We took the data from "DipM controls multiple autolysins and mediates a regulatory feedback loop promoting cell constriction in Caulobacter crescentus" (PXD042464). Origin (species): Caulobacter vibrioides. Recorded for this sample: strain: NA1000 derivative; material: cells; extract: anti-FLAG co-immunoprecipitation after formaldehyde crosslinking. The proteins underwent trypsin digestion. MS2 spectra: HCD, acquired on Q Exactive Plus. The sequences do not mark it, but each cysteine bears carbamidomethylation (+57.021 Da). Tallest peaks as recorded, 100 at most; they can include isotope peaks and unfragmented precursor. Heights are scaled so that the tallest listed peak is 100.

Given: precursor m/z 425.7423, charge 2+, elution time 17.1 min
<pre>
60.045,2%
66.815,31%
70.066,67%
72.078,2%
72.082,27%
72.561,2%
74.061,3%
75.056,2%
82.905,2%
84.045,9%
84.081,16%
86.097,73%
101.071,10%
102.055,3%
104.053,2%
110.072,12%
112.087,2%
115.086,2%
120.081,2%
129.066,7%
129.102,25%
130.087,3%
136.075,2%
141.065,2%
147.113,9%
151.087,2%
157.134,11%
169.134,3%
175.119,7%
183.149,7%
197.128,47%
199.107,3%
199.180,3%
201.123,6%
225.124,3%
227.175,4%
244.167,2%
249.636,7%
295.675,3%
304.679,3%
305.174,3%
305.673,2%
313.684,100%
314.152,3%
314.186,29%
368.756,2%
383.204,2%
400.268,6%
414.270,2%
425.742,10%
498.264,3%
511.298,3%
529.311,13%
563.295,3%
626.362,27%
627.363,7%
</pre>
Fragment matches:
mz,ion
147.113,y1 +K
244.167,y2 +P
400.268,y3 +R
529.311,y4 +E
626.362,y5 +P
313.684,y5^2+
225.124,b2 +(pyro)-QI
129.102,y1-H2O
130.087,y1-NH3
511.298,y4-H2O
304.679,y5-H2O^2+
305.174,y5-NH3^2+
84.045,a1
197.128,a2
425.742,parent^2+
383.204,internal PER
70.066,imm(P)
84.081,imm(K-NH3)
86.097,imm(L/I)
101.071,imm(Q)
102.055,imm(E)
112.087,imm(R-NH3)
305.673,y5-NH3^2+ isotope
314.186,y5^2+ isotope
627.363,y5 isotope
Top candidate: (pyro)-QIPERPK
Conf.: 0.99
Calculated mass: 849.4709 Da; Cleavages seen: 5 of 6; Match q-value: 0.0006; Source protein: Methionine synthase (CCNA_02222, A0A0H3CBH9); Position in protein: 339-345; Measured neutral mass: 849.470 Da; Order not shown by the fragments: Q1-I2